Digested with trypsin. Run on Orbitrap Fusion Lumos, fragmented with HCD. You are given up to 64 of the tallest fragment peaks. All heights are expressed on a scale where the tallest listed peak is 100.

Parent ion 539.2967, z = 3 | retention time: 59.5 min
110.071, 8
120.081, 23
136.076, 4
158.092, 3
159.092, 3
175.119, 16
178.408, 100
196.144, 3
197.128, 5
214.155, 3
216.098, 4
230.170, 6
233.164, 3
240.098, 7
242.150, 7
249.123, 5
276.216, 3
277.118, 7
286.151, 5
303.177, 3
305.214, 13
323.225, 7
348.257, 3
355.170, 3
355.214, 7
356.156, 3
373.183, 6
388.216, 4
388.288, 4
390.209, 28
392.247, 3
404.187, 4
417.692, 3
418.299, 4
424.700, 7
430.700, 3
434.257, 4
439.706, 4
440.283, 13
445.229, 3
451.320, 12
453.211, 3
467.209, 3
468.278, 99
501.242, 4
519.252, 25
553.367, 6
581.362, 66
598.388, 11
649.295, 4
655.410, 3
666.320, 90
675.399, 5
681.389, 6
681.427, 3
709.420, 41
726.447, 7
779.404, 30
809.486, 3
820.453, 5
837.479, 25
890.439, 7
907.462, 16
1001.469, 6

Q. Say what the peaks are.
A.
  120.081 F immonium
  136.076 Y immonium
  158.092 y(1)-NH3+
  175.119 y(1)+
  214.155 internal LQ-CO
  216.098 internal SQ
  242.150 internal LQ
  249.123 internal FE-CO
  277.118 internal FE
  286.151 y(2)-NH3+
  303.177 y(2)+
  305.214 cleaved tag
  373.183 y(3)-NH3+
  390.209 y(3)+
  440.283 a(1)+
  445.229 y(7)-H2O++
  468.278 b(1)+
  501.242 y(4)-H2O+
  519.252 y(4)+
  553.367 a(2)+
  581.362 b(2)+
  649.295 y(5)-NH3+
  666.320 y(5)+
  681.427 a(3)+
  709.420 b(3)+
  779.404 y(6)+
  809.486 a(4)+
  820.453 b(4)-NH3+
  837.479 b(4)+
  890.439 y(7)-NH3+
  907.462 y(7)+

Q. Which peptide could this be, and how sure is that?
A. [TMTpro]-YLQQIFESQR (confidence 99%)

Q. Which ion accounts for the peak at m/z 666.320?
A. That peak, m/z 666.320, is y(5)+: the last 5 residues (FESQR), charge 1+.

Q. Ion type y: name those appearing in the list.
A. y1, y2, y3, y4, y5, y6 and y7.

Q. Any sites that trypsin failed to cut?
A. No.